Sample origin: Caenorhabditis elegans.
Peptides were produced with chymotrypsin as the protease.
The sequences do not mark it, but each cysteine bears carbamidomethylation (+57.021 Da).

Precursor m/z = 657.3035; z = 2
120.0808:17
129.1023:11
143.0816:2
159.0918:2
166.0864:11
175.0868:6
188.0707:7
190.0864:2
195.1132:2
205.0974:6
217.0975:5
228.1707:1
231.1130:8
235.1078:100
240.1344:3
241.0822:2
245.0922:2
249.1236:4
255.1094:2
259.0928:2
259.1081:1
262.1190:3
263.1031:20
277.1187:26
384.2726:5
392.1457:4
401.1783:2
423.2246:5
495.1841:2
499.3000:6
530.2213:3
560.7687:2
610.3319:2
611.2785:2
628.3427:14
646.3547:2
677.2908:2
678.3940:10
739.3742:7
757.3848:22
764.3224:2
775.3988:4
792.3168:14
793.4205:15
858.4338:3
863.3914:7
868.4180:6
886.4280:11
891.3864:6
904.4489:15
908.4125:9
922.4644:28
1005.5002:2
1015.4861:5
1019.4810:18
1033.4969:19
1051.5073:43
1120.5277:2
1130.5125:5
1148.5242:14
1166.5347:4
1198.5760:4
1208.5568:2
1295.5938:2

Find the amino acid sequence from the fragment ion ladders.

The precursor appears at m/z 657.3035 with charge 2+; its neutral mass is 1312.592 Da.

Start at 19.018 (water plus a proton) and follow the y series from the C-terminus:
y1 166.0864: +147.0686 = F
y3 423.2246: +257.1382 = a gap, perhaps E + K, or R + T
y5 678.3940: +255.1694 = a gap, perhaps R + V
y6 793.4205: +115.0265 = D
y7 922.4644: +129.0439 = E
y8 1051.5073: +129.0429 = E
y9 1198.5760: +147.0687 = F
Mass difference, last y ion to MH+: 115.02 = D

b series, reading in from the N-terminus, initial value a proton (1.007):
b2 263.1031: +262.0958 = a gap, perhaps D + F, or M + M
b3 392.1457: +129.0426 = E
b(n) 792.3168: +400.1711 = an unresolved gap
b(n) 891.3864: +99.0696 = V
b(n) 1019.4810: +128.0946 = K
b(n) 1148.5242: +129.0432 = E
Taking water and the last b ion from MH+ leaves 147.06 = F

From b 792.3168, y 678.3940 and the neutral mass: 156.10 = R

Peptide matched to the spectrum: DFEEDRVKEF, computed mass 1312.594 Da.

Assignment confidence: confident
Interpreted peaks:
- y1 +F, 166.0864
- y3 +KE, 423.2246
- y5 +RV, 678.3940
- y6 +D, 793.4205
- y7 +E, 922.4644
- y8 +E, 1051.5073
- y9 +F, 1198.5760
- b2 +DF, 263.1031
- b3 +E, 392.1457
- b6 +EDR, 792.3168
- b7 +V, 891.3864
- b8 +K, 1019.4810
- b9 +E, 1148.5242
- y2-H2O, 277.1187
- y7-H2O, 904.4489
- y8-H2O, 1033.4969
- b2-H2O, 245.0922
- b9-H2O, 1130.5125
- a2, 235.1078
- a6, 764.3224
- a7, 863.3914
- a9, 1120.5277
- internal VK, 228.1707
- internal EE-H2O, 241.0822
- internal EE, 259.0928
- internal RVK, 384.2726
- internal EDR, 401.1783
- internal DRVK, 499.3000
- internal EEDR, 530.2213
- Imm-F, 120.0808